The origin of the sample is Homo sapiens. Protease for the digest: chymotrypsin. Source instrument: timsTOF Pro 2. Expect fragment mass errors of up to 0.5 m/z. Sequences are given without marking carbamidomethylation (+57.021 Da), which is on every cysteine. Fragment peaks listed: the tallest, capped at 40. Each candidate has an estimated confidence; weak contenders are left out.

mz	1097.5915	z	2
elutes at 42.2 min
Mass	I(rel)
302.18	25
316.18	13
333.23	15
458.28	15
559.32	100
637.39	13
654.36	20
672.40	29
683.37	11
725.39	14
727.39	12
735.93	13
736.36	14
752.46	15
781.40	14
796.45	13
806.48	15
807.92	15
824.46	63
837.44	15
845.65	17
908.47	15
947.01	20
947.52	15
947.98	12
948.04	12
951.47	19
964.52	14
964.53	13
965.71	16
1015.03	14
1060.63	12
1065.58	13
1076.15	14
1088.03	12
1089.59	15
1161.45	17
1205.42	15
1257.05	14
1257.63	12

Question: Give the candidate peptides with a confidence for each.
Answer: GPLLGDTAVIQGDTALITRPW
Chance of being right: 0.99

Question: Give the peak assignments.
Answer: y4 (559.32), b9 (824.46), y5 (672.40), y2 (302.18), b19 2+ (947.01), b7 (654.36), y3 (458.28), b9-H2O (806.48), b8 (725.39), b11 (1065.58), a9 (796.45), y11 (1257.63)

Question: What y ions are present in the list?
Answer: y2, y3, y4, y5 and y11.

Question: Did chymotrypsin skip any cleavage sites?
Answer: Yes, 3: after L3, L4 and L16.

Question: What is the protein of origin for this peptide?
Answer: Putative hydrolase DDAH2 (DDAH2, O95865), residues 72 to 92.

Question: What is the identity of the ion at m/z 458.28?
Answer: The ion at m/z 458.28 is y3, corresponding to the last 3 residues (RPW), charge 1+.